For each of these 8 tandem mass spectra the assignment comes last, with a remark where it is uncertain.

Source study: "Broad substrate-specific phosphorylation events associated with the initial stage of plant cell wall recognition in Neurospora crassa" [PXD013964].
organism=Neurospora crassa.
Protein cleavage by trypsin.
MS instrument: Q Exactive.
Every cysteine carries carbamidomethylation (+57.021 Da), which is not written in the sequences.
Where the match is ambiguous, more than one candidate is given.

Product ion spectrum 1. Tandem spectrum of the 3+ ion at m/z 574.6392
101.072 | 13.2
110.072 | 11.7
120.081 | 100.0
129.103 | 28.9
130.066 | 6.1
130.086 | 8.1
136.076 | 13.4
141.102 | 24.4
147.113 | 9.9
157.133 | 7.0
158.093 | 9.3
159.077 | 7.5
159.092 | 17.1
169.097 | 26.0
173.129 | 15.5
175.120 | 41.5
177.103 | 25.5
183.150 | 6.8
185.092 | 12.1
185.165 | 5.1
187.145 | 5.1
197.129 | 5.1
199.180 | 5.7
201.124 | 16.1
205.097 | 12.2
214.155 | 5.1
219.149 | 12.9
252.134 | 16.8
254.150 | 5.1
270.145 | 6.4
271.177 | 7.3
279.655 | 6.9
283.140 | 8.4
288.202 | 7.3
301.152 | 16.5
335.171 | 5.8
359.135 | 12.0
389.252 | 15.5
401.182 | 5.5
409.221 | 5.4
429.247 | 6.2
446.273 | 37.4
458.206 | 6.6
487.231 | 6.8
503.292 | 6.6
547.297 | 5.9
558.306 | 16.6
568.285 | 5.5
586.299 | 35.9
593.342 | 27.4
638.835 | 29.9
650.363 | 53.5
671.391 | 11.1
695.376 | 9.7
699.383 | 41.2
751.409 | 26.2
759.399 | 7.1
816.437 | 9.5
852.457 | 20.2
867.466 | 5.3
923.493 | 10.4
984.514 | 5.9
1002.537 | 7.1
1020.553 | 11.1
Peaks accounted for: 175.120 [y1], 503.292 [y5], 201.124 [b2], 816.437 [b7], 984.514 [b9], 158.093 [y1-17], 409.221 [y8-17^2+], 558.306 [y11-17^2+], 173.129 [a2], 101.072 [imm. Q], 136.076 [imm. Y]
Suggested sequence: SLLM[+15.9949]QQVAPAYLSGAR as its M+1 isotope (speculative); or VPGAYKSPESFILEGK (speculative)

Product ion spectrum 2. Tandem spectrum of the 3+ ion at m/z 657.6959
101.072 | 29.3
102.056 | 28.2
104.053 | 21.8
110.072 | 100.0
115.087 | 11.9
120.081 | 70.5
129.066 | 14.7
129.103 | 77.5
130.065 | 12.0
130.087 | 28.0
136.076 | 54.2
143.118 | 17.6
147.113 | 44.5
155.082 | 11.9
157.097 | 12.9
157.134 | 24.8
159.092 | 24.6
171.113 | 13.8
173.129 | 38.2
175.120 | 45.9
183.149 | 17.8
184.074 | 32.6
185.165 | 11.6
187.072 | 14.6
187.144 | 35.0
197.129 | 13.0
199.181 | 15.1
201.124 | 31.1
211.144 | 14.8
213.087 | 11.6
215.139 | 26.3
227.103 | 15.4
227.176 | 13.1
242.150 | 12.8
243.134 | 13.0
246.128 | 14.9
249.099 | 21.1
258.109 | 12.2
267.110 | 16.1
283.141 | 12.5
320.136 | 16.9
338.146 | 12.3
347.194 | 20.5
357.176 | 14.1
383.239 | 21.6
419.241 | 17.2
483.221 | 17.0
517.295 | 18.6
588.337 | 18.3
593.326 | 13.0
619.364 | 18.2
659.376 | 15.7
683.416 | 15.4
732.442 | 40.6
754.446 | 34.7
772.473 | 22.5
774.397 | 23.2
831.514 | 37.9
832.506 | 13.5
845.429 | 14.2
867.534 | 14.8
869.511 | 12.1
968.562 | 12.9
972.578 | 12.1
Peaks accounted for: 147.113 [y1], 347.194 [y3], 517.295 [y5], 588.337 [y6], 659.376 [y7], 774.397 [y8], 845.429 [y9], 683.416 [b6], 754.446 [b7], 867.534 [b8], 129.103 [y1-18], 130.087 [y1-17], 211.144 [b2-17], 102.056 [imm. E]
Suggested sequence: KVNELVALEGAADAAGLAEK as its M+2 isotope (firm)
Chemical formula: C85H145N23O30
Calculated mass: 1968.0528 Da
Cleavages seen: 10 of 19

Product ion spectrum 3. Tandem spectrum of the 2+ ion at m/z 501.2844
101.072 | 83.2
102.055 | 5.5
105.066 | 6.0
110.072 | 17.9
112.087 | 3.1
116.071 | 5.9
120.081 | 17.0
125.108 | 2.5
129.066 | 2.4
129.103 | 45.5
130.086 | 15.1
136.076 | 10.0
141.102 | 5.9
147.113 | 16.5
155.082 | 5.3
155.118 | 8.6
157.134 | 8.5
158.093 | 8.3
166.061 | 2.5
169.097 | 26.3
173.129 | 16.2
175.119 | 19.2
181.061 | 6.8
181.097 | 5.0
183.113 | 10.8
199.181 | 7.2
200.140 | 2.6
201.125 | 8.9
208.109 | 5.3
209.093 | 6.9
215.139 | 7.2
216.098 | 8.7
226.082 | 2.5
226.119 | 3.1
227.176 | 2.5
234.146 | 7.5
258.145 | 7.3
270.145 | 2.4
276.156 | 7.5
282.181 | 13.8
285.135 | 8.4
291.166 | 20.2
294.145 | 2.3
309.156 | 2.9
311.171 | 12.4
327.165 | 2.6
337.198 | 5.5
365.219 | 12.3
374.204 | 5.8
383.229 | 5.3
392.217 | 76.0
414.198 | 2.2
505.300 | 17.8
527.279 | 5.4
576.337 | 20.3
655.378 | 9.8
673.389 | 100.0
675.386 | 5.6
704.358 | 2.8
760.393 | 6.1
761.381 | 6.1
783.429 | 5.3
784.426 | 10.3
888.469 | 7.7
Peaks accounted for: 147.113 [y1], 234.146 [y2], 291.166 [y3], 392.217 [y4], 505.300 [y5], 576.337 [y6], 673.389 [y7], 337.198 [y7^2+], 888.469 [y9], 201.125 [b2], 129.103 [y1-18], 130.086 [y1-17], 374.204 [y4-18], 655.378 [y7-18], 783.429 [y8-18], 784.426 [y8-17], 183.113 [b2-18], 311.171 [b3-18], 173.129 [a2], 141.102 [internal-PA-28], 169.097 [internal-PA], 215.139 [internal-IT], 216.098 [internal-SQ], 226.119 [internal-QP], 282.181 [internal-PAI], 383.229 [internal-PAIT], 101.072 [imm. Q]
Suggested sequence: LSQPAITGSK (firm)
Chemical formula: C43H76N12O15
Calculated mass: 1000.5553 Da
Cleavages seen: 9 of 9

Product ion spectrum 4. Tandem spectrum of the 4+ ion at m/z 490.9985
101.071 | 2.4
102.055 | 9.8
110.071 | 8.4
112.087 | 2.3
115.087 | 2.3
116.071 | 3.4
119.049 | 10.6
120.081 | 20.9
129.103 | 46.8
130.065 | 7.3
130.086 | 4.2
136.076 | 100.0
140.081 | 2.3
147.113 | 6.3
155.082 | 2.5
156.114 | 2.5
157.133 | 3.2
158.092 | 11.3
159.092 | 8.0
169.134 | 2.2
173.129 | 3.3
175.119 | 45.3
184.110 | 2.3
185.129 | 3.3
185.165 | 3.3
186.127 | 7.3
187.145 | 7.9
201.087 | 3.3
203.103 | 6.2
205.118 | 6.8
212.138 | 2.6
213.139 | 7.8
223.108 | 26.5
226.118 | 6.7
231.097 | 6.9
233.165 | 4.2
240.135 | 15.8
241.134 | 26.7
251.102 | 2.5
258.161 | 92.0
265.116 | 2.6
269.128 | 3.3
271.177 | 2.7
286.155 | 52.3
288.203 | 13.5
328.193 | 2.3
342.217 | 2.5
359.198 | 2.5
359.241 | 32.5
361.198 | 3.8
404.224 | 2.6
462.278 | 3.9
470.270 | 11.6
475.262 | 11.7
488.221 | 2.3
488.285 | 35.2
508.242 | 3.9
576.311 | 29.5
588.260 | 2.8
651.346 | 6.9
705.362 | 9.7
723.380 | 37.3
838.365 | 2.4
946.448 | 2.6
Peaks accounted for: 175.119 [y1], 288.203 [y2], 359.241 [y3], 488.285 [y4], 651.346 [y5], 251.102 [b2], 508.242 [b4], 838.365 [b7], 158.092 [y1-17], 271.177 [y2-17], 342.217 [y3-17], 470.270 [y4-18], 223.108 [a2], 102.055 [imm. E], 112.087 [imm. R-17], 136.076 [imm. Y]
Suggested sequence: SYKETNDKTELYEALR as its M+1 isotope (firm)
Chemical formula: C85H134N22O31
Calculated mass: 1958.9585 Da
Cleavages seen: 8 of 15

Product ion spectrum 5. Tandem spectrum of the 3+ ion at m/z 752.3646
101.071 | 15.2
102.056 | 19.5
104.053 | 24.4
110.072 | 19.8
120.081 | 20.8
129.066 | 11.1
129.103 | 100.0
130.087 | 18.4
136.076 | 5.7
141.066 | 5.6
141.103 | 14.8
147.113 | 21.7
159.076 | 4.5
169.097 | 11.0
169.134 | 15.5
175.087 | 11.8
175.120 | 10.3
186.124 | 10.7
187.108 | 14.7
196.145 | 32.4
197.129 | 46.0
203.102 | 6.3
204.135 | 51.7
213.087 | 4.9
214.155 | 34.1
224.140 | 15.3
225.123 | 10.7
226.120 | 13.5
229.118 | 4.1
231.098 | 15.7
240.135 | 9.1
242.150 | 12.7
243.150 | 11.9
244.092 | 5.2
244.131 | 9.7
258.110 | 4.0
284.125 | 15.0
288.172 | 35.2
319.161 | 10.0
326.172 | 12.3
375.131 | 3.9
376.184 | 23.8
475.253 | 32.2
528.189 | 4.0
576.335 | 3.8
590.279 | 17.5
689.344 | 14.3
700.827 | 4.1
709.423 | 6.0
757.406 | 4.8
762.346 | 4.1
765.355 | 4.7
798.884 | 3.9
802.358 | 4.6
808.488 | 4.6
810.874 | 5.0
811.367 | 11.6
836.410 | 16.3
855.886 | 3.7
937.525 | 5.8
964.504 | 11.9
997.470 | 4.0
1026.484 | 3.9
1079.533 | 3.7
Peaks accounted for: 147.113 [y1], 204.135 [y2], 319.161 [y3], 376.184 [y4], 475.253 [y5], 590.279 [y6], 689.344 [y7], 836.410 [y8], 964.504 [y9], 1079.533 [y10], 242.150 [b2], 129.103 [y1-18], 130.087 [y1-17], 186.124 [y2-18], 187.108 [y2-17], 997.470 [y18-18^2+], 224.140 [b2-18], 225.123 [b2-17], 326.172 [b3-17], 1026.484 [b9-17], 700.827 [b12-17^2+], 101.071 [a1], 214.155 [a2], 203.102 [internal-TE-28], 213.087 [internal-TE-18], 231.098 [internal-TE], 244.131 [internal-DK], 258.110 [internal-EQ], 375.131 [internal-QMD], 102.056 [imm. E], 104.053 [imm. M], 120.081 [imm. F]
Suggested sequence: QLTEADKEQMDKFVDVGDGK as its M+2 isotope (good); or QLTEADKEQ[+0.9840]MDKFVDVGDGK as its M+1 isotope (speculative)
Chemical formula: C95H153N25O36S
Calculated mass: 2252.0631 Da
Cleavages seen: 11 of 19

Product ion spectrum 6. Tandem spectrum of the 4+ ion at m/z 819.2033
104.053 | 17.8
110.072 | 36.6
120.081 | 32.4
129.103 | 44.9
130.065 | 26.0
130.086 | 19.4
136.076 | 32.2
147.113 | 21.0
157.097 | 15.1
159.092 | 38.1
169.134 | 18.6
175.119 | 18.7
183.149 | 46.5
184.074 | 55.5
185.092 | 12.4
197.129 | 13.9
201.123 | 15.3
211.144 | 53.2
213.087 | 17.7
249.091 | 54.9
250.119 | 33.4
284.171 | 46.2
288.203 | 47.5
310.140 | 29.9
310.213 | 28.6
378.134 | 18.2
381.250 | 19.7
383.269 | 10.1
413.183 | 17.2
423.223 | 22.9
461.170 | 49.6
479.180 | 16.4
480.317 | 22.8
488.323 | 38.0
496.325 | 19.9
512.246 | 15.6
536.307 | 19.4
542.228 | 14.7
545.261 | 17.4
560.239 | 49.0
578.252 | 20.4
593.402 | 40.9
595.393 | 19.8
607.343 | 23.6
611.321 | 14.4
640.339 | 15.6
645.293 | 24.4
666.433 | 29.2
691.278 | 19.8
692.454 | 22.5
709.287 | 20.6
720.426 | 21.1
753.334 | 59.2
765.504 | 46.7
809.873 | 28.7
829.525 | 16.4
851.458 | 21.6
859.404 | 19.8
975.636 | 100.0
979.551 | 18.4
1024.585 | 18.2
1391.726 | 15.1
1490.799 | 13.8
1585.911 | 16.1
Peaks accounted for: 147.113 [y1], 284.171 [y2], 496.325 [y4], 595.393 [y5], 666.433 [y6], 765.504 [y7], 975.636 [y9], 488.323 [y9^2+], 249.091 [b2], 378.134 [b3], 479.180 [b4], 578.252 [b5], 709.287 [b6], 129.103 [y1-18], 130.086 [y1-17], 185.092 [b2-64], 461.170 [b4-18], 560.239 [b5-18], 645.293 [b6-64], 691.278 [b6-18], 310.140 [internal-PPD], 310.213 [internal-VPL], 381.250 [internal-PLVA], 383.269 [internal-LVAV], 413.183 [internal-PEW], 423.223 [internal-PPDL], 480.317 [internal-PLVAV], 536.307 [internal-PPDLL], 593.402 [internal-PLVAVL], 607.343 [internal-PPDLLA], 611.321 [internal-PEWVV], 104.053 [imm. M], 110.072 [imm. H], 159.092 [imm. W]
Suggested sequence: M[+15.9949]TETVMPPDLLALMKPEWVVPLVAVLVHK as its M+1 isotope (good)
Chemical formula: C152H250N34O39S3
Calculated mass: 3271.7787 Da
Cleavages seen: 12 of 28

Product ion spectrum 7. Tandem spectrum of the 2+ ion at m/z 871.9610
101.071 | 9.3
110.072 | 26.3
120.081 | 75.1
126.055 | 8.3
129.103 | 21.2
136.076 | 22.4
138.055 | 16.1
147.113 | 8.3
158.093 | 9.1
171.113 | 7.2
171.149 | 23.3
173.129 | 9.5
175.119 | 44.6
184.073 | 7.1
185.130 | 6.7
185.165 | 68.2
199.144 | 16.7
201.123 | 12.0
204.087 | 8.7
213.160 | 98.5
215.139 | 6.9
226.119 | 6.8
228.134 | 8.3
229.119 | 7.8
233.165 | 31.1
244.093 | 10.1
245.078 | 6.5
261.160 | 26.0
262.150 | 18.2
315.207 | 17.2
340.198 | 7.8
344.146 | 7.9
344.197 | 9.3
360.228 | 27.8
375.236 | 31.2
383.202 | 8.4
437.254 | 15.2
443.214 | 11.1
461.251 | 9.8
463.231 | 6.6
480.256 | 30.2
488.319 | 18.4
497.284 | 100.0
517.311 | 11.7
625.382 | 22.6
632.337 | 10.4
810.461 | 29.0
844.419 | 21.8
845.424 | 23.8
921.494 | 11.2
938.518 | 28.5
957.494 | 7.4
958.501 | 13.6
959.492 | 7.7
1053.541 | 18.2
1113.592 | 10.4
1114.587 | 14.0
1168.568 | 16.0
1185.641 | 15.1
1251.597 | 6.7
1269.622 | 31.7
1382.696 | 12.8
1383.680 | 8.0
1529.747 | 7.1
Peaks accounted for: 175.119 [y1], 262.150 [y2], 375.236 [y3], 488.319 [y4], 625.382 [y5], 810.461 [y7], 938.518 [y8], 1053.541 [y9], 1168.568 [y10], 1269.622 [y11], 1382.696 [y12], 1529.747 [y13], 213.160 [b2], 360.228 [b3], 158.093 [y1-17], 921.494 [y8-17], 461.251 [y8-17^2+], 1251.597 [y11-18], 185.165 [a2], 173.129 [internal-LS-28], 201.123 [internal-LS], 215.139 [internal-LT], 233.165 [internal-LF-28], 244.093 [internal-DQ], 261.160 [internal-LF], 101.071 [imm. Q], 110.072 [imm. H], 120.081 [imm. F]
Suggested sequence: VLFLTDDQGQHILSR as its M+1 isotope (firm)
Chemical formula: C77H124N22O24
Calculated mass: 1740.9159 Da
Cleavages seen: 12 of 14

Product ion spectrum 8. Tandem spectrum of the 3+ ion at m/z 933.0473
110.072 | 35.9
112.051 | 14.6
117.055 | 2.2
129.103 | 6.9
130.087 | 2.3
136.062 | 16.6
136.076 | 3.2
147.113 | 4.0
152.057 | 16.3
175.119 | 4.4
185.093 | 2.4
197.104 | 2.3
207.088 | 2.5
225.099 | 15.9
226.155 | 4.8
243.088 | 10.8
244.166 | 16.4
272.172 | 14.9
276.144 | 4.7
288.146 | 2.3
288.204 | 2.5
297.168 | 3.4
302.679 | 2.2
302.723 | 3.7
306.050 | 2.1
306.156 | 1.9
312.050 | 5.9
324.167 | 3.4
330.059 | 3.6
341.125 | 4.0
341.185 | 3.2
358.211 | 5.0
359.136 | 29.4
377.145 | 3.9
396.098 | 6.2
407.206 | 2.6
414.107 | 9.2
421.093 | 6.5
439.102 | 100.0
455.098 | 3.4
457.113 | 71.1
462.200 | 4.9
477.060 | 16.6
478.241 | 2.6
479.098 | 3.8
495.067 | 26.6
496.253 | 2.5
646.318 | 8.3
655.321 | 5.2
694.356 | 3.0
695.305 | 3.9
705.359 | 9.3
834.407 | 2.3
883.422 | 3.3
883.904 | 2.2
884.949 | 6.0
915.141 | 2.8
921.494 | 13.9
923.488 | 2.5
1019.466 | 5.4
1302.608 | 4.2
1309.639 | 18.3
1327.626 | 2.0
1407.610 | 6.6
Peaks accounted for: 147.113 [y1], 244.166 [y2], 358.211 [y3], 705.359 [y6], 834.407 [y7], 225.099 [b2], 324.167 [b3], 496.253 [b5], 129.103 [y1-18], 130.087 [y1-17], 226.155 [y2-18], 341.185 [y3-17], 207.088 [b2-18], 306.156 [b3-18], 407.206 [b4-18], 478.241 [b5-18], 197.104 [a2], 110.072 [imm. H], 136.076 [imm. Y]
Suggested sequence: HSVTAPSRTSNGY[+79.9663]DS[+79.9663]ANGEPSYNPK as its M+1 isotope (speculative); or HSVTAPS[+79.9663]RTSNGYDS[+79.9663]ANGEPSYNPK as its M+1 isotope (speculative); or HSVTAPSRTS[+79.9663]NGYDS[+79.9663]ANGEPSYNPK as its M+1 isotope (speculative); or HSVTAPSRT[+79.9663]SNGYDS[+79.9663]ANGEPSYNPK as its M+1 isotope (speculative)